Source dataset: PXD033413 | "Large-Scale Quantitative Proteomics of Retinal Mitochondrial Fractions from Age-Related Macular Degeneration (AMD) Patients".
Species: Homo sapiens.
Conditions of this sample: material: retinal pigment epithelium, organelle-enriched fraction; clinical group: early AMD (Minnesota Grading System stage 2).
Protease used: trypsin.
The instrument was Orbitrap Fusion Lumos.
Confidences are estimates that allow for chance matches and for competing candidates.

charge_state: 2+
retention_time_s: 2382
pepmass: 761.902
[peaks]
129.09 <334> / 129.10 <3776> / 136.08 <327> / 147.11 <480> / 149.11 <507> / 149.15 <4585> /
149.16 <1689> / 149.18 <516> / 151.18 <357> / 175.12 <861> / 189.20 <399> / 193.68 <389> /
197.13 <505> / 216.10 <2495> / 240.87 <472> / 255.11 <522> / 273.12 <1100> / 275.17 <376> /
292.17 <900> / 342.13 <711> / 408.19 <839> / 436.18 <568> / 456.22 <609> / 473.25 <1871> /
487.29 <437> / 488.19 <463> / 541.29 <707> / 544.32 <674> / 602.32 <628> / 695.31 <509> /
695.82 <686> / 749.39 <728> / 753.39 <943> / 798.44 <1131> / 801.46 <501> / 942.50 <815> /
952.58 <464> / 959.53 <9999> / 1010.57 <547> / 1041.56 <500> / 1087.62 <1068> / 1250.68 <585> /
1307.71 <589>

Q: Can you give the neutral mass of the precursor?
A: 1521.789 Da [(m/z − 1.00728) × 2].

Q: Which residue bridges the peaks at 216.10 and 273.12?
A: A difference of 57.02 is observed; it matches glycine (G), residue mass 57.02.

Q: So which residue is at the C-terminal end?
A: That is arginine (R).

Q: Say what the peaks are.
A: [(959.53, "y(8)"), (216.10, "b(2)"), (473.25, "y(4)"), (273.12, "b(3)"), (1087.62, "y(9)"), (753.39, "prec-NH3++"), (292.17, "int YK"), (175.12, "y(1)"), (408.19, "a(4)"), (942.50, "y(8)-NH3"), (749.39, "y(6)"), (544.32, "y(9)++"), (456.22, "y(4)-NH3"), (1307.71, "y(11)"), (1250.68, "y(10)"), (436.18, "b(4)"), (255.11, "b(3)-H2O"), (487.29, "int PLYI"), (136.08, "imm Y")]

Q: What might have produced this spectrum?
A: NTGYKPLYIPSNR
P(correct): 0.99
Other candidates: -